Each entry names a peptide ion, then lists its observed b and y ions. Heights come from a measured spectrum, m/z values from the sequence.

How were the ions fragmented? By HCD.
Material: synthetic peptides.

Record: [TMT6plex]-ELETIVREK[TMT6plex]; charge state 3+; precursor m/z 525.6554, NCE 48
601.339	10000 = b3
359.213	8999 = b1
472.297	6099 = b2
702.387	5400 = b4
331.213	3899 = y3 2+
376.276	3301 = y1
505.318	3201 = y2
815.471	900 = b5
600.345	700 = b8 2+
487.813	300 = y6 2+
608.877	300 = y8 2+
914.540	300 = b6
380.748	200 = y4 2+
661.419	200 = y3
760.488	200 = y4
873.572	200 = y5
1103.662	200 = y7
437.290	100 = y5 2+
974.620	100 = y6

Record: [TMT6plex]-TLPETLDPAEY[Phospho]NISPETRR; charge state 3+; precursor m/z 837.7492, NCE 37
756.846	10000 = y12 2+
444.302	9302 = b2
999.556	8398 = b7
331.218	6401 = b1
329.685	4299 = y5 2+
175.119	4199 = y1
670.397	3601 = b4
373.201	3301 = y6 2+
771.445	2900 = b5
658.363	2700 = y5
745.395	1899 = y6
432.268	1400 = y3
486.765	1300 = y8 2+
884.529	1300 = b6
608.280	1200 = y9 2+
216.638	900 = y3 2+
429.743	900 = y7 2+
1512.684	900 = y12
672.801	600 = y10 2+
1167.646	400 = b9
1215.552	400 = y9
858.479	300 = y7
1296.688	300 = b10
1344.594	300 = y10
561.310	200 = y4
814.359	200 = y13 2+
921.425	200 = y15 2+
972.522	200 = y8
1034.473	200 = y17 2+
1627.711	200 = y13
541.355	100 = b3

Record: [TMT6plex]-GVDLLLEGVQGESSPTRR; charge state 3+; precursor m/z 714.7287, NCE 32
587.302	10000 = y11 2+
727.455	8501 = b5
821.450	8101 = y15 2+
352.196	5898 = y6 2+
175.119	5400 = y1
501.287	5298 = b3
984.534	5000 = b17 2+
969.582	4600 = b7
1026.603	4099 = b8
840.539	3899 = b6
614.371	3601 = b4
703.385	2500 = y6
509.257	1899 = y9 2+
1125.672	1500 = b9
889.449	1400 = y8
878.963	1200 = y16 2+
1439.794	1200 = b12
445.228	1100 = y8 2+
308.680	1000 = y5 2+
1017.507	1000 = y9
265.164	900 = y4 2+
651.823	800 = y12 2+
764.908	800 = y14 2+
928.497	800 = y17 2+
386.260	700 = b2
558.791	700 = y10 2+
287.192	600 = b1
529.320	600 = y4
616.353	600 = y5
1173.597	500 = y11
416.717	300 = y7 2+
166.114	100 = y2 2+

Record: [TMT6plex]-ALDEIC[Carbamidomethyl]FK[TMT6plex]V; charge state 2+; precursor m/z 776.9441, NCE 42
529.318	10000 = b3
658.361	6802 = b4
301.207	6001 = b1
771.445	2900 = b5
782.443	2800 = y4
475.344	2600 = y2
931.476	2500 = b6
414.291	2300 = b2
622.413	1899 = y3
895.527	1100 = y5
1024.570	900 = y6
1078.544	800 = b7
1139.597	600 = y7
1252.681	500 = y8
718.405	400 = b8 2+

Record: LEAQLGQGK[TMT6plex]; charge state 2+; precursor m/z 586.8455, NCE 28
618.377	10000 = y4
433.297	4399 = y2
731.461	3601 = y5
442.230	2400 = b4
243.134	2300 = b2
561.356	2000 = y3
555.314	1600 = b5
465.782	1500 = y7 2+
314.171	1100 = b3
376.276	900 = y1
430.264	800 = y6 2+
930.557	500 = y7
366.234	400 = y5 2+
859.520	400 = y6
612.335	300 = b6
740.394	300 = b7
309.692	200 = y4 2+
530.303	100 = y8 2+

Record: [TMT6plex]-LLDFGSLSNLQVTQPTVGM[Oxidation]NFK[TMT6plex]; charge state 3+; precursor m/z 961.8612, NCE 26
1138.613	10000 = y8
569.810	3999 = y8 2+
841.444	3601 = y5
975.571	2000 = b7
1176.646	2000 = b9
1289.730	2000 = b10
1367.719	1600 = y10
862.487	1200 = b6
940.512	1200 = y6
1062.603	1200 = b8
1266.671	1200 = y9
1417.789	1200 = b11
1516.857	800 = b12
1745.964	800 = b14
376.276	400 = y1
571.365	400 = b3
637.387	400 = y3
718.434	400 = b4
1041.560	400 = y7
1466.787	400 = y11
1617.905	400 = b13

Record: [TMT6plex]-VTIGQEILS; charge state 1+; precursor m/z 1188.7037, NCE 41
430.286	10000 = b2
329.239	9102 = b1
600.392	3799 = b4
728.450	3701 = b5
857.493	2800 = b6
543.370	2300 = b3
970.577	200 = b7

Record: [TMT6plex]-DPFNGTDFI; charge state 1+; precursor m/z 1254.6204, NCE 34
345.197	10000 = b1
976.457	4199 = b7
703.361	2400 = b4
589.318	1801 = b3
760.383	1200 = b5
910.430	900 = y8
442.250	800 = b2
1123.526	700 = b8
861.430	600 = b6
279.170	100 = y2

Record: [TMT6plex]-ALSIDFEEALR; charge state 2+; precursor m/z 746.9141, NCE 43
175.119	10000 = y1
729.434	8799 = b5
764.394	8599 = y6
301.207	7998 = b1
501.323	5000 = b3
359.240	4199 = y3
414.291	3701 = b2
488.283	3701 = y4
614.407	2000 = b4
876.503	1899 = b6
1005.545	1899 = b7
1134.588	1500 = b8
1079.537	1400 = y9
879.421	1200 = y7
1192.621	1100 = y10
288.203	1000 = y2
992.505	700 = y8
617.325	600 = y5
1205.625	500 = b9

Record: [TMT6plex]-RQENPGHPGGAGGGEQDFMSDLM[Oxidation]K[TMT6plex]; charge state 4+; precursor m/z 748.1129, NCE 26
625.296	10000 = b17 3+
937.441	6001 = b17 2+
785.352	4399 = b21 3+
523.311	4199 = y2
674.319	4199 = b18 3+
838.454	4199 = y5
1010.975	3201 = b18 2+
376.276	3101 = y1
524.778	2600 = b7 2+
751.422	1899 = y4
1177.525	1899 = b21 2+
636.395	1700 = y3
1076.495	1700 = b19 2+
969.495	1300 = y6
318.701	1200 = y3 2+
815.898	1200 = b15 2+
586.954	1100 = b16 3+
419.731	1000 = y5 2+
717.999	1000 = b19 3+
879.927	900 = b16 2+
823.047	700 = b22 3+
1048.549	700 = b7
485.251	500 = y6 2+
544.268	400 = b15 3+
665.844	400 = b11 2+
872.059	400 = b23 3+
1120.011	400 = b20 2+
262.159	300 = y2 2+
376.215	300 = y4 2+
558.785	300 = y7 2+
601.815	300 = b9 2+
694.355	300 = b12 2+
722.866	300 = b13 2+
757.415	300 = b4
1234.067	300 = b22 2+
911.490	200 = b6
1116.563	200 = y7
379.211	100 = b4 2+
456.248	100 = b6 2+
482.246	100 = b13 3+
630.326	100 = b10 2+
643.372	100 = b3

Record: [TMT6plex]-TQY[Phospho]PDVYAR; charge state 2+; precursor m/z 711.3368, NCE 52
175.119	10000 = y1
459.276	5200 = b2
508.288	4299 = y4
312.161	3899 = y5 2+
331.218	3899 = b1
246.156	1899 = y2
914.386	1200 = b5
409.219	1100 = y3
702.306	1100 = b3
720.367	700 = y6
623.315	400 = y5

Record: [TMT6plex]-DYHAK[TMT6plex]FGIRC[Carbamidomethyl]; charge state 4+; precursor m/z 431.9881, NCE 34
345.197	10000 = b1
323.163	8701 = b3 2+
540.813	7300 = y7 2+
508.260	4700 = b2
505.294	3799 = y6 2+
358.543	2400 = b5 3+
406.564	2000 = y8 3+
652.324	1500 = y5
358.682	1200 = b4 2+
179.048	900 = y1
407.566	700 = b6 3+
426.573	600 = b7 3+
460.918	600 = y9 3+
609.342	400 = y8 2+
645.319	400 = b3
335.150	300 = y2
448.234	200 = y3
537.311	200 = b5 2+
464.268	100 = b8 3+